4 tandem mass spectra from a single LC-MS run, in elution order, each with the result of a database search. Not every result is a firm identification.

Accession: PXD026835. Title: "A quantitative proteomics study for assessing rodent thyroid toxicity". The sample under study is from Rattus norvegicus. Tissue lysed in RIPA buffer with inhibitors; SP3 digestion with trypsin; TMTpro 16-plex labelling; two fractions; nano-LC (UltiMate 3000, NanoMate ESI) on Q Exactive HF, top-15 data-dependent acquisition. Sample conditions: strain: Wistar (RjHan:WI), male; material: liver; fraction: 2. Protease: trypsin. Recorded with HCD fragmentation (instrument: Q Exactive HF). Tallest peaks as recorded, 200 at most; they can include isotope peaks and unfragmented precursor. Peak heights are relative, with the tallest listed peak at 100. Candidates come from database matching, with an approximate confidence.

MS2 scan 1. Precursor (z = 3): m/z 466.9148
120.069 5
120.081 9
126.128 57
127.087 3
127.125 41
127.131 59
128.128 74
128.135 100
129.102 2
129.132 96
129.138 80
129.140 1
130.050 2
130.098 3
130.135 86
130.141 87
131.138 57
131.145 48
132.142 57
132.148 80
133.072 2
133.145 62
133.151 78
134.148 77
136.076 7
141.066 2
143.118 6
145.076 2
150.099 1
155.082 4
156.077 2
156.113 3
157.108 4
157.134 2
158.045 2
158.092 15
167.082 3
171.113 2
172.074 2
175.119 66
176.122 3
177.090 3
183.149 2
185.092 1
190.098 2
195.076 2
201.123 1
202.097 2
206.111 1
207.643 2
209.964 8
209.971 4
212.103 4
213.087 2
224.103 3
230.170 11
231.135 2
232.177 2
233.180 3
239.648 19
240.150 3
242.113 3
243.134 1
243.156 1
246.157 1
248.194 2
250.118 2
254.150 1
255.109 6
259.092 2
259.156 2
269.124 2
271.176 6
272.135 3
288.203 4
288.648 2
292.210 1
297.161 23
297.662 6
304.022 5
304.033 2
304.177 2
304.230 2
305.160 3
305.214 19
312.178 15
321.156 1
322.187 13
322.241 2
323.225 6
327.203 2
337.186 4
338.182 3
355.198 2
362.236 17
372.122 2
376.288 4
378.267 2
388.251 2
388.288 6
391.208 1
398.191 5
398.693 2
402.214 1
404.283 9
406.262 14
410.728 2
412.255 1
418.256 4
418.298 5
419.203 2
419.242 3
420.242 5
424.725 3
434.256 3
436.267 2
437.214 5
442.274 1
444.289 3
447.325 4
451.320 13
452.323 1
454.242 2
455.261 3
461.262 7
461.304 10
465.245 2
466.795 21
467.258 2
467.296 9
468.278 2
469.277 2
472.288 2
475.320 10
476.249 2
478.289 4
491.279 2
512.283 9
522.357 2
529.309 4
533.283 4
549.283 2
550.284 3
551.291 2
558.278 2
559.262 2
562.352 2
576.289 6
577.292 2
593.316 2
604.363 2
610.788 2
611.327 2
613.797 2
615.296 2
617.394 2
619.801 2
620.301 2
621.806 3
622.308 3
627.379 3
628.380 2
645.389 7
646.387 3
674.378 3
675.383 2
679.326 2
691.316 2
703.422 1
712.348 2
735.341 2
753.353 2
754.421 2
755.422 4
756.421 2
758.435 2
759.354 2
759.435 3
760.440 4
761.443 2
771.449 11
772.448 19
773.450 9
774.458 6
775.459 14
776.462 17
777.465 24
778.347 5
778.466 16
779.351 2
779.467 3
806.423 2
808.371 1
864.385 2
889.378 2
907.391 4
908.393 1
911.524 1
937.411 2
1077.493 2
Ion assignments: 120.081 (F immonium); 126.128 (reporter); 127.125 (reporter); 127.131 (reporter); 128.128 (reporter); 128.135 (reporter); 129.132 (reporter); 129.138 (reporter); 129.140 (reporter); 130.135 (reporter); 130.141 (reporter); 131.138 (reporter); 131.145 (reporter); 132.142 (reporter); 132.148 (reporter); 133.145 (reporter); 133.151 (reporter); 134.148 (reporter); 157.108 (y1-H2O); 158.092 (y1-NH3); 175.119 (y1); 176.122 (y1 13C); 231.135 (y3-NH3 2+); 239.648 (y3 2+); 240.150 (y3 2+ 13C); 288.648 (y4-NH3 2+); 297.161 (y4 2+); 297.662 (y4 2+ 13C); 304.177 (y2-H2O); 305.160 (y2-NH3); 305.214 (whole tag); 322.187 (y2); 362.236 (b1); 398.191 (y6 2+); 398.693 (y6 2+ 13C); 419.203 (int DRF); 447.325 (a2); 461.262 (y3-NH3); 475.320 (b2); 478.289 (y3); 576.289 (y4-NH3); 577.292 (y4-NH3 13C); 593.316 (y4); 604.363 (b3); 691.316 (y5-NH3); 778.347 (y6-NH3); 779.351 (y6-NH3 13C); 806.423 (b5); 907.391 (y7-NH3); 908.393 (y7-NH3 13C)
Leading candidate: [+304.2071]-GLESDDRFR [99%]
Error: +0.1 ppm

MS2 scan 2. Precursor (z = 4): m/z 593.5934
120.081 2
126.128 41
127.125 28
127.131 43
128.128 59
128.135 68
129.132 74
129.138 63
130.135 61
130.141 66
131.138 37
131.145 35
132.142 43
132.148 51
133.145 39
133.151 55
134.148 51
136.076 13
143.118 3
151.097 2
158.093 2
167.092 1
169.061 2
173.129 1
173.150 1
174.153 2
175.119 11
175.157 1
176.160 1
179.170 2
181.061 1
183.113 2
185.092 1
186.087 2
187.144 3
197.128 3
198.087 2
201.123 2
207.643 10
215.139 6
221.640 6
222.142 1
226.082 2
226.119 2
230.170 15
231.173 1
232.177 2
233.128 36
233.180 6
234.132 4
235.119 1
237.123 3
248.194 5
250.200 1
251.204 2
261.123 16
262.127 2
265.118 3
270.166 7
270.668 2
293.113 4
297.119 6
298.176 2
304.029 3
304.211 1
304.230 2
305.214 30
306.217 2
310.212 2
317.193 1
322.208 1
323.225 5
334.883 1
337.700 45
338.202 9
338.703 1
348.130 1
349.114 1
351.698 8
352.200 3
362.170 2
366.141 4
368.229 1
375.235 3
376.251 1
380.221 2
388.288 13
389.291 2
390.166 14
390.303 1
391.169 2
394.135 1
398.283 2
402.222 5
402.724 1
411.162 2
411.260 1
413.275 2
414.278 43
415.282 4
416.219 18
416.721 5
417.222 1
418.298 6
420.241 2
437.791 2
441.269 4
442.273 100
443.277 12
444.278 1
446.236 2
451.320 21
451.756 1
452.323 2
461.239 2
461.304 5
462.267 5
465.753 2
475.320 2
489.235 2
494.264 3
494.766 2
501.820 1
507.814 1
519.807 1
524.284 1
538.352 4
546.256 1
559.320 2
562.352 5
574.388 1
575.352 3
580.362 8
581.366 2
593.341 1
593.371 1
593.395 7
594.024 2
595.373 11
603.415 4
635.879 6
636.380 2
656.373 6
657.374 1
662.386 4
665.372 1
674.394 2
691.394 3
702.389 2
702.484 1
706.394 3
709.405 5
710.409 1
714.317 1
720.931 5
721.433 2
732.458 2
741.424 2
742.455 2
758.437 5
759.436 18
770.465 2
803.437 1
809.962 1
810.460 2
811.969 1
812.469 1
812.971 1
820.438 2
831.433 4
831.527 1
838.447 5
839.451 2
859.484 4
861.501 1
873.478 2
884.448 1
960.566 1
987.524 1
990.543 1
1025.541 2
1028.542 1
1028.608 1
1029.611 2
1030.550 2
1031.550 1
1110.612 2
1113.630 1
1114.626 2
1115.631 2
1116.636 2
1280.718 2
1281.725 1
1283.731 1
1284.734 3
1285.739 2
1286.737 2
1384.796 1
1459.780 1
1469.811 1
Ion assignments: 126.128 (reporter); 127.125 (reporter); 127.131 (reporter); 128.128 (reporter); 128.135 (reporter); 129.132 (reporter); 129.138 (reporter); 130.135 (reporter); 130.141 (reporter); 131.138 (reporter); 131.145 (reporter); 132.142 (reporter); 132.148 (reporter); 133.145 (reporter); 133.151 (reporter); 134.148 (reporter); 136.076 (Y immonium); 221.640 (b1 2+); 222.142 (b1 2+ 13C); 233.128 (int PY-CO); 234.132 (int PY-CO 13C); 261.123 (int PY); 262.127 (int PY 13C); 265.118 (int YE-CO); 270.166 (b2 2+); 270.668 (b2 2+ 13C); 293.113 (int YE); 305.214 (whole tag); 306.217 (whole tag 13C); 351.698 (b3 2+); 352.200 (b3 2+ 13C); 390.166 (int PYE); 391.169 (int PYE 13C); 414.278 (a1); 415.282 (a1 13C); 416.219 (b4 2+); 416.721 (b4 2+ 13C); 417.222 (b4 2+ 13C2); 442.273 (b1); 443.277 (b1 13C); 444.278 (b1 13C2); 451.320 (y1); 452.323 (y1 13C); 465.753 (b5 2+); 489.235 (int PYEV); 494.264 (b6 2+); 494.766 (b6 2+ 13C); 546.256 (int PYEVG); 562.352 (y2-H2O); 580.362 (y2); 581.366 (y2 13C); 593.341 (precursor 4+); 603.415 (int GIK[+304.2071]); 635.879 (y5 2+); 636.380 (y5 2+ 13C); 674.394 (a3); 691.394 (y3-H2O); 702.389 (b3); 702.484 (int VGIK[+304.2071]); 709.405 (y3); 710.409 (y3 13C); 720.931 (y7 2+); 721.433 (y7 2+ 13C); 732.458 (int GIK[+304.2071]E); 758.437 (b8-NH3 2+); 770.465 (y8 2+); 803.437 (a4); 820.438 (y4-H2O); 831.433 (b4); 838.447 (y4); 839.451 (y4 13C); 987.524 (b6)
Leading candidate: [+304.2071]-HPYEVGIK[+304.2071]EEEK[+304.2071] picked at isotope +1 [99%]

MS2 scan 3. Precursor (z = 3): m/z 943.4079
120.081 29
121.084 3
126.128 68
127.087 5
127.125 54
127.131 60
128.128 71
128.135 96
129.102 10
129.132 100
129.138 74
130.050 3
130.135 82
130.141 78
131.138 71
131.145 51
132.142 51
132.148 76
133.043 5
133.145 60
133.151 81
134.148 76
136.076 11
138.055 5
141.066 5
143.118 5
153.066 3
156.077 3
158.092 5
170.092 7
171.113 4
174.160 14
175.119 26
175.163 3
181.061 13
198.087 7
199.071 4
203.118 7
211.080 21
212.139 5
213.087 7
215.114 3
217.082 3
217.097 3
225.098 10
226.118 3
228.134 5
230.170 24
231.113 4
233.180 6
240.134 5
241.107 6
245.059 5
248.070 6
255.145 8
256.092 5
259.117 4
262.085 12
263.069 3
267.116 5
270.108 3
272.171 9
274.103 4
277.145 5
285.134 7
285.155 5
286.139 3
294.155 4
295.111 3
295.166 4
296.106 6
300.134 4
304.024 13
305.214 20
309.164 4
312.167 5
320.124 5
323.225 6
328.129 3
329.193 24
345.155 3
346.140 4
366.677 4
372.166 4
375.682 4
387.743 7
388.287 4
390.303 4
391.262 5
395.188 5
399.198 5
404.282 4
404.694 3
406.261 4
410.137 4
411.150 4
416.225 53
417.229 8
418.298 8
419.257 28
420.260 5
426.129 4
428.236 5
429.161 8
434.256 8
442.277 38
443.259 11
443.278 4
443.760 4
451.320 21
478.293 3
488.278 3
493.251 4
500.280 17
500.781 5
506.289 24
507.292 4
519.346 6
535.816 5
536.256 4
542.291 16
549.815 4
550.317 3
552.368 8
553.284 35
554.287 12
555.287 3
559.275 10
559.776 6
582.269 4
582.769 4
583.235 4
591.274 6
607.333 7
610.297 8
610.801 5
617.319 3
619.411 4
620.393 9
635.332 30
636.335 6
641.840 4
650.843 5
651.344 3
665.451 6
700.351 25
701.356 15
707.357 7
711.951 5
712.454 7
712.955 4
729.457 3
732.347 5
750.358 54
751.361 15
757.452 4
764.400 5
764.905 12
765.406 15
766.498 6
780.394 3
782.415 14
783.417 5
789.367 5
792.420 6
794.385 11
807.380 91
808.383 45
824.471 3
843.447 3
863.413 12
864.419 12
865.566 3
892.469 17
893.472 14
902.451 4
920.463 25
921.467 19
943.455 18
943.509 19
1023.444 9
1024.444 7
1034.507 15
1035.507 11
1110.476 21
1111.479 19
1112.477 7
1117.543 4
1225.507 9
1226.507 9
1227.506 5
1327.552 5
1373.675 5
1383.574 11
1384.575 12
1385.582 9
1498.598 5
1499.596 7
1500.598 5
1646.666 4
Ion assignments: 120.081 (F immonium); 121.084 (F immonium 13C); 126.128 (reporter); 127.125 (reporter); 127.131 (reporter); 128.128 (reporter); 128.135 (reporter); 129.132 (reporter); 129.138 (reporter); 130.135 (reporter); 130.141 (reporter); 131.138 (reporter); 131.145 (reporter); 132.142 (reporter); 132.148 (reporter); 133.043 (C(cam) immonium); 133.145 (reporter); 133.151 (reporter); 134.148 (reporter); 136.076 (Y immonium); 143.118 (int GL-CO); 158.092 (y1-NH3); 171.113 (int GL); 175.119 (y1); 199.071 (int SE-H2O); 217.082 (int SE); 225.098 (int HS); 228.134 (int LN); 248.070 (int SC[+57.0215]); 255.145 (y2-NH3); 256.092 (int DGT-H2O); 262.085 (int NM[+15.9949]); 267.116 (int M[+15.9949]F-CO); 272.171 (y2); 274.103 (int DGT); 277.145 (y5 2+); 285.134 (int FH); 285.155 (int GLN); 286.139 (int DGL); 295.111 (int M[+15.9949]F); 305.214 (whole tag); 312.167 (y3-NH3); 320.124 (int FDG); 329.193 (y3); 372.166 (int FHS); 391.262 (a1); 399.198 (y4-NH3); 410.137 (int M[+15.9949]FD); 416.225 (y4); 417.229 (y4 13C); 419.257 (b1); 420.260 (b1 13C); 478.293 (a2); 488.278 (b2-H2O); 506.289 (b2); 507.292 (b2 13C); 536.256 (y5-NH3); 553.284 (y5); 554.287 (y5 13C); 555.287 (y5 13C2); 607.333 (a3); 617.319 (b3-H2O); 635.332 (b3); 636.335 (b3 13C); 700.351 (y6); 701.356 (y6 13C); 732.347 (b4-H2O); 750.358 (b4); 751.361 (b4 13C); 789.367 (b5-H2O); 807.380 (b5); 808.383 (b5 13C); 863.413 (y7); 864.419 (y7 13C); 892.469 (a6); 893.472 (a6 13C); 902.451 (b6-H2O); 920.463 (b6); 921.467 (b6 13C); 1023.444 (y8); 1024.444 (y8 13C); 1034.507 (b7); 1035.507 (b7 13C); 1110.476 (y9); 1111.479 (y9 13C); 1112.477 (y9 13C2); 1117.543 (b8-CH4SO); 1225.507 (y10); 1226.507 (y10 13C); 1227.506 (y10 13C2); 1383.574 (y12); 1384.575 (y12 13C); 1385.582 (y12 13C2); 1498.598 (y13); 1499.596 (y13 13C); 1500.598 (y13 13C2)
Leading candidate: [+304.2071]-NSEDGLNM[+15.9949]FDGTDSC[+57.0215]YFHSGPR picked at isotope +2 [99%]

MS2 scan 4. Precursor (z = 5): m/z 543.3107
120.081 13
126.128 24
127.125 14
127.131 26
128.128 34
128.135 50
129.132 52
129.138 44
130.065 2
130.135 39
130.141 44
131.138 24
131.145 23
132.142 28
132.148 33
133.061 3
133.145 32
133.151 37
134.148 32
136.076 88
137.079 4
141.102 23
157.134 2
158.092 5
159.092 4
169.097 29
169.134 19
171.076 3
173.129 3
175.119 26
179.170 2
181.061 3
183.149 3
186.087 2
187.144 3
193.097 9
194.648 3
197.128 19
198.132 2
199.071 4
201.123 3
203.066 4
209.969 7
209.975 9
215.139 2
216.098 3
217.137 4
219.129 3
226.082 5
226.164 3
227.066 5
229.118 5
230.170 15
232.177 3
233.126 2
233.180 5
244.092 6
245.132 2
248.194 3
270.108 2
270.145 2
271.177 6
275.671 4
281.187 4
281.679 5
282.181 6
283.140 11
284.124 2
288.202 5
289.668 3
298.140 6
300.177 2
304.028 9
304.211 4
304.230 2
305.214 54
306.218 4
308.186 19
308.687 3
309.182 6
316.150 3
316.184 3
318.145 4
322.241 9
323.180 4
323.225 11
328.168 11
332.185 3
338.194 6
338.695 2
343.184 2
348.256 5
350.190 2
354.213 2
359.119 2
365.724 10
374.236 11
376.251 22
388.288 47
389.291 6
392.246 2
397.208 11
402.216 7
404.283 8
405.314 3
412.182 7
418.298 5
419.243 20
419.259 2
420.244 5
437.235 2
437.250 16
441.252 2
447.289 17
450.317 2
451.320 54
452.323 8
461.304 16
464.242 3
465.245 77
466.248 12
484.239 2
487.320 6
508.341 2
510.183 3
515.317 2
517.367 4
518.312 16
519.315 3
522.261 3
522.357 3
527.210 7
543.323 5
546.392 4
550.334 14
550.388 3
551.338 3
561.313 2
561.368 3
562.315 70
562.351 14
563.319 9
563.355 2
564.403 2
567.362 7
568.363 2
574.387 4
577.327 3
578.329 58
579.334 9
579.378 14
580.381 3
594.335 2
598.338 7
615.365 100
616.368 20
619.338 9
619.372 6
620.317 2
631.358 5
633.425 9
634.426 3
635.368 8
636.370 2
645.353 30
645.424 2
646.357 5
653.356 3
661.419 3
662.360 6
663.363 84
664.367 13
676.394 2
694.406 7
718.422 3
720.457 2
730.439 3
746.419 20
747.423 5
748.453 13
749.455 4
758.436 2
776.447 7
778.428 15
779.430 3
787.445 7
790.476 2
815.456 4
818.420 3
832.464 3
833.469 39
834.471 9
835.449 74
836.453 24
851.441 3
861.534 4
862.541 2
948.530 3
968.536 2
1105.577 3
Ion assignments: 126.128 (reporter); 127.125 (reporter); 127.131 (reporter); 128.128 (reporter); 128.135 (reporter); 129.132 (reporter); 129.138 (reporter); 130.135 (reporter); 130.141 (reporter); 131.138 (reporter); 131.145 (reporter); 132.142 (reporter); 132.148 (reporter); 133.145 (reporter); 133.151 (reporter); 134.148 (reporter); 226.164 (y1 2+); 281.679 (y2-NH3 2+); 282.181 (y2-NH3 2+ 13C); 305.214 (whole tag); 306.218 (whole tag 13C); 437.250 (a1); 451.320 (y1); 452.323 (y1 13C); 465.245 (b1); 466.248 (b1 13C); 550.334 (a2); 551.338 (a2 13C); 561.368 (y2-H2O); 562.351 (y2-NH3); 563.355 (y2-NH3 13C); 578.329 (b2); 579.334 (b2 13C); 579.378 (y2); 580.381 (y2 13C); 676.394 (y3-H2O); 694.406 (y3); 718.422 (a4); 746.419 (b4); 747.423 (b4 13C); 1105.577 (y7)
Leading candidate: [+304.2071]-C[+57.0215]IPALDSLK[+304.2071]PANEDQK[+304.2071] picked at isotope +1 [80%]